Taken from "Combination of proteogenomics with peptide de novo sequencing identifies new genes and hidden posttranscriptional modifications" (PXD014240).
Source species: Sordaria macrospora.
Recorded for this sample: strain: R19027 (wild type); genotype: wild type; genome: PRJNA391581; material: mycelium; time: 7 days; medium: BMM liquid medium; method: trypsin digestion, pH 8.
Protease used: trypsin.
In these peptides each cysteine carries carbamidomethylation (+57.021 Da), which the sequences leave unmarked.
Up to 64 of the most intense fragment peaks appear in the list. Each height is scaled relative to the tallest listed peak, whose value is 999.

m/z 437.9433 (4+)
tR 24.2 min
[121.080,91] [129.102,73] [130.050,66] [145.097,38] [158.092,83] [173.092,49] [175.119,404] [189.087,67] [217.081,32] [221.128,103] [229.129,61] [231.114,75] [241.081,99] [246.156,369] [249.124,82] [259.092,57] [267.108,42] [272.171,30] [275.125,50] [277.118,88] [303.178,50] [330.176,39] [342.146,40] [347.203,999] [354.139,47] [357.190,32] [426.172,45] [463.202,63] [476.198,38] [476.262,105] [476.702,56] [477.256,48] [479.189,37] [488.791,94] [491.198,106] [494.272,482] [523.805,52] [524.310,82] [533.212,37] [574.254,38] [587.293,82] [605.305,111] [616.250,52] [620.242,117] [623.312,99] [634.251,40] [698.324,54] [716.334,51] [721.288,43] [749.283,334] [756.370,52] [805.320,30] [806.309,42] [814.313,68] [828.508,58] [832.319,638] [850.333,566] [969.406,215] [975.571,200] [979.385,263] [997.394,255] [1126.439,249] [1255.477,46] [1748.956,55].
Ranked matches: {"SEHHEETFEEFTAR": "confident, 99%"}
Modified residues: none
Calculated mass: 1747.7438 Da
Explained intensity: 80%
Backbone bonds with an ion: 12 of 13
Protein: Cytochrome c oxidase subunit 6, mitochondrial (SMACR_06640, A0A8S8ZNE6)
Stretches of unproven order: S1-E2
Fragment annotation: [(145.097, "TA-28 internal"), (158.092, "y1-17"), (173.092, "TA internal"), (175.119, "y1"), (189.087, "a2"), (217.081, "b2"), (221.128, "TF-28 internal"), (229.129, "y2-17"), (231.114, "TF-18 internal"), (241.081, "EE-18 internal"), (246.156, "y2"), (249.124, "TF internal"), (259.092, "EE internal"), (267.108, "EH internal"), (275.125, "HH internal"), (277.118, "FE internal"), (330.176, "y3-17"), (347.203, "y3"), (354.139, "b3"), (463.202, "a4"), (476.262, "y4-18"), (491.198, "b4"), (494.272, "y4"), (533.212, "EHHE internal"), (605.305, "y5-18"), (620.242, "b5"), (623.312, "y5"), (721.288, "a6"), (749.283, "b6"), (832.319, "b7-18"), (850.333, "b7"), (969.406, "a8"), (979.385, "b8-18"), (997.394, "b8"), (1126.439, "b9"), (1255.477, "b10")]